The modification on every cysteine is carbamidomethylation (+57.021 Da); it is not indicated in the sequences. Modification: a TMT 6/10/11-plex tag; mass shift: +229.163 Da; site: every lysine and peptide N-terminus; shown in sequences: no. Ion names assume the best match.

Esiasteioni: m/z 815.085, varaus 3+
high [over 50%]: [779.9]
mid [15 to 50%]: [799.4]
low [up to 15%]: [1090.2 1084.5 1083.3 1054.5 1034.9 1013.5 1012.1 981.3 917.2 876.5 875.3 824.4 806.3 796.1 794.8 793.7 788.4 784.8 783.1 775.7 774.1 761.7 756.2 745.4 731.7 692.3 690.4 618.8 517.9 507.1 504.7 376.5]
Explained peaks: y5 at 875.3; b18^2 at 1034.9; y5 M+1 at 876.5
Candidates:
- CGGP[+15.9949]GCGGLVTVAHNAWQK, probability 0.35
- something unlisted, probability 0.65

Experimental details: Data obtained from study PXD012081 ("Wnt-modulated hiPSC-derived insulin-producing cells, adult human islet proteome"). Source organism: Homo sapiens. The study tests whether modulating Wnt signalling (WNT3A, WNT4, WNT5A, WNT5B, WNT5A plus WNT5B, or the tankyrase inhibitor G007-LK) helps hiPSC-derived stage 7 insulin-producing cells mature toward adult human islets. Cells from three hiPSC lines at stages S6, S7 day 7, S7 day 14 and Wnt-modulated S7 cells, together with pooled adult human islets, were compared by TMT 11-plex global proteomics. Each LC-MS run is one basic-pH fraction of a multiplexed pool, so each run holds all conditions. Sample details: run type: fraction series; material: hiPSC-derived pancreatic endocrine cells and adult pancreatic islets (mixed in TMT pool); extract: basic pH reversed-phase peptide fraction. Proteins were proteolysed with trypsin. Tandem mass spectra were obtained on Orbitrap Fusion by means of CID fragmentation. MS2 resolution: low (0.5 m/z tolerance).